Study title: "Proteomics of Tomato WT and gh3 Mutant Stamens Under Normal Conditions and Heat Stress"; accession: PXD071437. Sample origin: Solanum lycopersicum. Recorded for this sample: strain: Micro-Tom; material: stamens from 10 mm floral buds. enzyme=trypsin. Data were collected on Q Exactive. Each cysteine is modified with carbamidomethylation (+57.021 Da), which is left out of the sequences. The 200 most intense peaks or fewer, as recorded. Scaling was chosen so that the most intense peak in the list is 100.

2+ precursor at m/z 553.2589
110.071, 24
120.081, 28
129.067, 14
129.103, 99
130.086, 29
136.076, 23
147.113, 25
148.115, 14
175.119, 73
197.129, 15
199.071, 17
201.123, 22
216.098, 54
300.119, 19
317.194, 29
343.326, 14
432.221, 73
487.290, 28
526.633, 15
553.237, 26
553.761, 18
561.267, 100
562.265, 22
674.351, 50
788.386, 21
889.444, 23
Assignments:
175.12	y1
199.07	b2-H2O
216.10	internal TN
300.12	b3-H2O
317.19	y3
432.22	y4
561.27	y5
562.27	y5 isotope
674.35	y6
788.39	y7
889.44	y8
Possible peptides:
#1 ESTNLEDAAR (99%)
Modifications: none; Elemental formula: C43H72N14O20; Monoisotopic mass: 1104.5047 Da; Error: -1.3 ppm; Observed mass: 1104.503 Da; Residues the ladder does not order: E1-S2